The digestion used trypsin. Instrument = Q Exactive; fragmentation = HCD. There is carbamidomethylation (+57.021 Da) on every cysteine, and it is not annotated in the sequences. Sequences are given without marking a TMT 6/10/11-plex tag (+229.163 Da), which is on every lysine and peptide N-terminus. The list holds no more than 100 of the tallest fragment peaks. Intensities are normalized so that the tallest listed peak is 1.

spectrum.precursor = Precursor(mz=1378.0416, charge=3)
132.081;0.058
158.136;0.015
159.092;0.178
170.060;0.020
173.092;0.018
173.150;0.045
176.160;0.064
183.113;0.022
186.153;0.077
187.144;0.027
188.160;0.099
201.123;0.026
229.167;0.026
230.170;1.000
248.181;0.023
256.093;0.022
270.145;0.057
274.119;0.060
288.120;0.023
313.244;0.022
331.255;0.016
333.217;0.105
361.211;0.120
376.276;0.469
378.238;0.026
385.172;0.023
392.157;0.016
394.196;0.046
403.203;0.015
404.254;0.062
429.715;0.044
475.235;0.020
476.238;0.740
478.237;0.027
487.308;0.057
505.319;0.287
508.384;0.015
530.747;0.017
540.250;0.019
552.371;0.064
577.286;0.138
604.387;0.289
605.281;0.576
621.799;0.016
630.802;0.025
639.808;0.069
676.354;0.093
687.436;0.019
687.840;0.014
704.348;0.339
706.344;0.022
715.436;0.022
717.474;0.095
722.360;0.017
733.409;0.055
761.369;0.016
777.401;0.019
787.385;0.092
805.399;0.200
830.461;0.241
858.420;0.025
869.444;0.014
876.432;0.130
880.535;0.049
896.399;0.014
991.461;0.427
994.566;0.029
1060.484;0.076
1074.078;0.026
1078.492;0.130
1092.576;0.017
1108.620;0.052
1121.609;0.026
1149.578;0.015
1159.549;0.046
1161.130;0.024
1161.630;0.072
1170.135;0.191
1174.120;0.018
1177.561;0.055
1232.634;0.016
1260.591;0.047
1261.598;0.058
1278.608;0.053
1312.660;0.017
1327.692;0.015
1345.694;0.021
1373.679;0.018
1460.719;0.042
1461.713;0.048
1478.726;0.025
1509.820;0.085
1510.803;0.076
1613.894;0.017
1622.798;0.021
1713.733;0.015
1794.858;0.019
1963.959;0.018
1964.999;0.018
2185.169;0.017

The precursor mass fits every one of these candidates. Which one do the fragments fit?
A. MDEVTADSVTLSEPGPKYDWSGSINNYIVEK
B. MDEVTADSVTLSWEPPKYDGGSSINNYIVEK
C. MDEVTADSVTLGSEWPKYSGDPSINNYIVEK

Best fit: B
A count of matched b and y ions gives 19 for A, 21 for B and 18 for C.

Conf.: 0.99
Explained peaks: imm W 159.092, int TA 173.092, int VT-H2O 183.113, int VT 201.123, whole tag 230.170, int SW 274.119, int TAD 288.120, a1 333.217, b1 361.211, y1 376.276, int NNY 392.157, b2 476.238, y2-H2O 487.308, y2 505.319, int PPK 552.371, a3 577.286, y3 604.387, b3 605.281, a4 676.354, b4 704.348, int PPKY 715.436, y4 717.474, int PKYD 733.409, a5 777.401, b5-H2O 787.385, b5 805.399, int PPKYD 830.461, b6-H2O 858.420, b6 876.432, y5 880.535, b7 991.461, b8-H2O 1060.484, b8 1078.492, y7 1108.620, y16²⁺ 1121.609, b9-H2O 1159.549, y17-H2O²⁺ 1161.130, y17-NH3²⁺ 1161.630, y17²⁺ 1170.135, b9 1177.561, b10-H2O 1260.591, b10-H2O+i 1261.598, b10 1278.608, y19²⁺ 1327.692, b11-H2O 1373.679, b12-H2O 1460.719, b12-H2O+i 1461.713, b12 1478.726, y12 1509.820